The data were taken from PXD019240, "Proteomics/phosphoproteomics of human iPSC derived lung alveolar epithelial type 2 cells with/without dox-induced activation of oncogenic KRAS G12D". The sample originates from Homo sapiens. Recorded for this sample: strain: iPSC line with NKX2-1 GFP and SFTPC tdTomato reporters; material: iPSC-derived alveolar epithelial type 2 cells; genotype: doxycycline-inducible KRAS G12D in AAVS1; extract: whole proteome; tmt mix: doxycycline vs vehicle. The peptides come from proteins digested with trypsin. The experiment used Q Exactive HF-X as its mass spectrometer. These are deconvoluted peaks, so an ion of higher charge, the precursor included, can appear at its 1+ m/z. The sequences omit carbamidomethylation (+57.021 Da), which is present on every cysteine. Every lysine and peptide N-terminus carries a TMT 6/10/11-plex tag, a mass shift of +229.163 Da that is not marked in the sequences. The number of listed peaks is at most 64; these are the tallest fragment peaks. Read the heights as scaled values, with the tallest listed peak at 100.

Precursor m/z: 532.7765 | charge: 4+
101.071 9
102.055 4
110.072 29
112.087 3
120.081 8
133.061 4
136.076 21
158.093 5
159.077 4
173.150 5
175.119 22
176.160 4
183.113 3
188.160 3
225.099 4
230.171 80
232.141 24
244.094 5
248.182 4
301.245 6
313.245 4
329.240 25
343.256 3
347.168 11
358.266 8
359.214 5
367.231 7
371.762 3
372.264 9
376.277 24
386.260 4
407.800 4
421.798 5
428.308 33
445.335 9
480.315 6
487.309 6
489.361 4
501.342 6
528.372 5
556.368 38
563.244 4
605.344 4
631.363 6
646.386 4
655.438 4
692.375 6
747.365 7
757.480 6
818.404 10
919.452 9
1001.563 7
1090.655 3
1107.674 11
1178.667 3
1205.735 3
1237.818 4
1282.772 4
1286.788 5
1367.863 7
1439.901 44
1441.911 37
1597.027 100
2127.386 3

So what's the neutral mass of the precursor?
By the relation M = (m/z − 1.00728) × 4, M is 2127.077 Da.

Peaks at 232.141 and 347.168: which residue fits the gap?
Taking the difference yields 115.027, in agreement with aspartate (D), residue mass 115.027.

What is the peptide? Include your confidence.
VVQVSAGDSHTAALTDDGR - confident

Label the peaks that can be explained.
175.119  y1
232.141  y2
347.168  y3
563.244  y5
747.365  y7
818.404  y8
919.452  y9
329.240  b1
428.308  b2
556.368  b3
655.438  b4
158.093  y1-NH3
301.245  a1
528.372  a3
244.094  int. AGD
101.071  imm(Q)
110.072  imm(H)
112.087  imm(R-NH3)
230.171  tag ion

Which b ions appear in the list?
b1, b2, b3 and b4.

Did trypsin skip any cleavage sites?
None.

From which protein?
Regulator of chromosome condensation (RCC1, P18754), residues 121 to 139.

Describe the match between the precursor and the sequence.
Theory gives m/z 532.7763; the error is then +0.5 ppm.